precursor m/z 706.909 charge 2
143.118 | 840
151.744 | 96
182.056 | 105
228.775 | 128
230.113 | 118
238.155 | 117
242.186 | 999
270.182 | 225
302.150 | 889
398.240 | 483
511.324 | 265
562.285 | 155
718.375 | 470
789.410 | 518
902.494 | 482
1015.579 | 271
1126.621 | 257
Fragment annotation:
a1+	143.118
int QT	230.113
a2+	242.186
b2+	270.182
b3+	398.240
b4+	511.324
y5+	562.285
y7+	718.375
y8+	789.410
y9+	902.494
y10+	1015.579
y11-NH3+	1126.621
Putative peptide: [Carbamidomethyl]-IVQLLAGVADQTK
Probability correct: 70%
Neutral mass: 1411.803 Da

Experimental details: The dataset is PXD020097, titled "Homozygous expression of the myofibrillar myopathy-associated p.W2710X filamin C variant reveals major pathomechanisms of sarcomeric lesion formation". Sample source (organism): Mus musculus. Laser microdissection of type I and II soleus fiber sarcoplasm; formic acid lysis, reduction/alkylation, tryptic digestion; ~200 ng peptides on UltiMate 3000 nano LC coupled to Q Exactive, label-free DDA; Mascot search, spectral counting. Sample conditions: material: soleus muscle fiber sarcoplasm, laser-microdissected; extract: tryptic digest. Peptides were generated by digestion with trypsin. MS instrument: Q Exactive.